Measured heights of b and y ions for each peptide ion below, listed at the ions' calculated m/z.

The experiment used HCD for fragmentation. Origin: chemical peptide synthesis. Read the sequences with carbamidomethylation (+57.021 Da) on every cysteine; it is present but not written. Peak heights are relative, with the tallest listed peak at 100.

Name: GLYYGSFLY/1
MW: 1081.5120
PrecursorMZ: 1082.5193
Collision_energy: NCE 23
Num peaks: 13
171.113 1 b2
295.165 6 y2
334.176 14 b3
442.234 3 y3
497.239 8 b4
529.266 4 y4
554.261 10 b5
586.287 10 y5
641.293 24 b6
749.350 38 y6
788.361 85 b7
901.445 100 b8
912.414 24 y7

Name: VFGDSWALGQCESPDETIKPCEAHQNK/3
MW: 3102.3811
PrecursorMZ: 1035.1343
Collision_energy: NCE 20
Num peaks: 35
247.144 14 b2
261.156 3 y2
304.166 3 b3
389.214 4 y3
419.193 14 b4
492.222 5 y8++
506.225 7 b5
526.273 3 y4
556.269 13 y9++
597.310 3 y5
612.811 3 y10++
663.335 7 y11++
692.304 14 b6
727.856 7 y12++
763.341 20 b7
833.896 18 y14++
876.425 26 b8
877.412 34 y15++
933.446 7 b9
941.934 10 y16++
983.436 24 y8
1021.949 28 y17++
1061.505 7 b10
1085.978 11 y18++
1111.531 6 y9
1114.489 100 y19++
1171.031 39 y20++
1206.550 36 y21++
1254.046 3 b22++
1299.589 8 y22++
1343.105 5 y23++
1350.578 3 b12
1422.124 2 b25++
1429.129 6 y25++
1437.610 3 b13

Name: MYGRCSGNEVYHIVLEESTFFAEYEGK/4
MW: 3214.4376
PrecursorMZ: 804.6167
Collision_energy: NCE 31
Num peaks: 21
147.113 21 y1
204.134 39 y2
333.177 18 y3
422.198 7 y7++
495.732 6 y8++
496.240 48 y4
625.283 40 y5
659.271 7 b11++
696.320 81 y6
727.801 48 b12++
784.343 39 b13++
833.877 42 b14++
843.388 100 y7
890.419 29 b15++
954.940 31 b16++
955.445 69 y24+++
990.457 32 y8
1019.461 30 b17++
1091.504 10 y9
1178.536 16 y10
1317.535 11 b11

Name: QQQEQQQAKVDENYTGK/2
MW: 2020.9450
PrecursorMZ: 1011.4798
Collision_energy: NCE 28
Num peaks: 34
147.113 3 y1
204.134 39 y2
257.124 38 b2
305.182 85 y3
385.183 28 b3
468.245 35 y4
514.226 28 b4
582.288 57 y5
642.284 23 b5
711.331 85 y6
754.871 17 y13++
770.343 20 b6
777.861 5 b13++
819.392 5 y14++
826.358 100 y7
859.392 4 b14++
883.421 78 y15++
898.401 17 b7
909.916 15 b15++
925.426 72 y8
938.427 30 b16++
947.451 25 y16++
969.438 26 b8
1053.521 67 y9
1097.533 14 b9
1124.558 62 y10
1196.602 32 b10
1252.617 37 y11
1311.629 40 b11
1380.675 24 y12
1508.734 24 y13
1554.714 4 b13
1637.777 12 y14
1765.835 6 y15

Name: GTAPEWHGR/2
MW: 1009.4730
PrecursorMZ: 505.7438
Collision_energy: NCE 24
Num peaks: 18
159.076 4 b2
175.119 1 y1
230.114 1 b3
232.140 4 y2
327.166 1 b4
342.664 1 y5++
369.199 5 y3
391.191 100 y6++
426.709 32 y7++
456.209 1 b5
477.233 2 y8++
555.279 9 y4
642.288 1 b6
684.321 5 y5
779.347 2 b7
781.374 40 y6
836.369 1 b8
852.411 6 y7

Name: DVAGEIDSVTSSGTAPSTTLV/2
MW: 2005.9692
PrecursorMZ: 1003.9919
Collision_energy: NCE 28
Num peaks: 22
118.086 1 y1
215.103 14 b2
231.170 17 y2
286.140 16 b3
332.218 4 y3
343.161 11 b4
433.266 3 y4
472.204 33 b5
585.288 21 b6
617.350 100 y6
688.388 21 y7
700.315 10 b7
787.347 13 b8
846.457 4 y9
886.415 18 b9
933.489 5 y10
987.463 11 b10
1020.521 4 y11
1074.495 3 b11
1121.568 6 y12
1319.596 2 b14
1390.633 7 b15

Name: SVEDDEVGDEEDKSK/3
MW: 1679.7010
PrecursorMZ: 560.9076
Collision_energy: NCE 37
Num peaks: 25
147.113 7 y1
187.108 47 b2
234.145 21 y2
316.150 4 b3
362.240 28 y3
368.180 2 y6++
425.693 3 y7++
454.204 11 y8++
477.267 19 y4
503.738 9 y9++
568.259 3 y10++
606.309 15 y5
625.773 3 y11++
675.247 3 b6
683.286 4 y12++
735.352 22 y6
747.808 5 y13++
774.315 1 b7
797.342 1 y14++
850.379 14 y7
907.400 100 y8
1006.469 28 y9
1135.511 4 y10
1250.538 4 y11
1365.565 1 y12

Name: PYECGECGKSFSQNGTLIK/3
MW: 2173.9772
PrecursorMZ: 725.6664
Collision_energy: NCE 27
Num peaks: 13
147.113 24 y1
260.197 15 y2
261.123 33 b2
390.166 12 b3
736.261 12 b6
813.401 22 y15++
860.484 17 y8
893.417 64 y16++
957.938 100 y17++
1007.552 18 y9
1039.469 60 y18++
1094.584 24 y10
1222.679 10 y11

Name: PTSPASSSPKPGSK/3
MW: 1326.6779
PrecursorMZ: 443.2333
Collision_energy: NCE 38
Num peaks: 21
147.113 7 y1
199.108 15 b2
234.145 8 y2
286.140 9 b3
291.166 7 y3
307.187 6 y6++
350.703 3 y7++
383.193 6 b4
388.219 100 y4
437.735 4 y9++
454.230 7 b5
473.254 6 y10++
516.314 9 y5
521.780 27 y11++
565.296 5 y12++
613.367 37 y6
700.399 12 y7
787.431 17 y8
874.463 38 y9
945.500 28 y10
1042.553 7 y11